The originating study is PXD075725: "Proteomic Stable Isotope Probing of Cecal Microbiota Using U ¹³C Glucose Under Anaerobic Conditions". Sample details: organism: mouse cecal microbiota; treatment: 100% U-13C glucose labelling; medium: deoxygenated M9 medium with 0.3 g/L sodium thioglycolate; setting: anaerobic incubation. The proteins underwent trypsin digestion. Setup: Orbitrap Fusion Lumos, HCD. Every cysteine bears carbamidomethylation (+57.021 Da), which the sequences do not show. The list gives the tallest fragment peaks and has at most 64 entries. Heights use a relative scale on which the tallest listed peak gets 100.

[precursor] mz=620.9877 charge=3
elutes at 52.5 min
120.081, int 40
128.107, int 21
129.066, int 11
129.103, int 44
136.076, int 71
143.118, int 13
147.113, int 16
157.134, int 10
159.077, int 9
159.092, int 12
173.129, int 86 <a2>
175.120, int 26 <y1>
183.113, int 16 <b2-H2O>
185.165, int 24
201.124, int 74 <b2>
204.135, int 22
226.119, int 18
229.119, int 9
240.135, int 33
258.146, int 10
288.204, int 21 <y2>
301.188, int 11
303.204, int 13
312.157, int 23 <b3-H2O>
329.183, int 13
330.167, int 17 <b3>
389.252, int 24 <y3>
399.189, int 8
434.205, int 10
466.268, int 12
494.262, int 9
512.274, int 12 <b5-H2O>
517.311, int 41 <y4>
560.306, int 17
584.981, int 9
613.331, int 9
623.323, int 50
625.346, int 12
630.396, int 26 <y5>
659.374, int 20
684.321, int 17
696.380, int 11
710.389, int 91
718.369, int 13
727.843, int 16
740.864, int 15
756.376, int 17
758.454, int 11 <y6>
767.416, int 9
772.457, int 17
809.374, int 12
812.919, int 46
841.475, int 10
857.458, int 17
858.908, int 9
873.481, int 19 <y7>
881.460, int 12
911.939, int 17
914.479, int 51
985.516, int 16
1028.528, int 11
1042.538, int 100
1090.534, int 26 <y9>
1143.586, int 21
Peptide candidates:
1. ISEISLQGCDQLQTLR (very high)
Molecular formula: C77H133N23O28S | Mass error: +0.1 ppm | Bond coverage: 10 of 15 | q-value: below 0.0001 | Neutral mass: 1859.941 Da
Likely co-fragmented peptide: VTGAGFPFYVGK (2+, m/z 621.83): 147.113 y1, 204.135 y2, 258.146 b3, 303.204 y3, 329.183 b4, 466.268 y4, 710.389 y6, 857.458 y7, 914.479 y8, 985.516 y9, 1042.538 y10, 1143.586 y11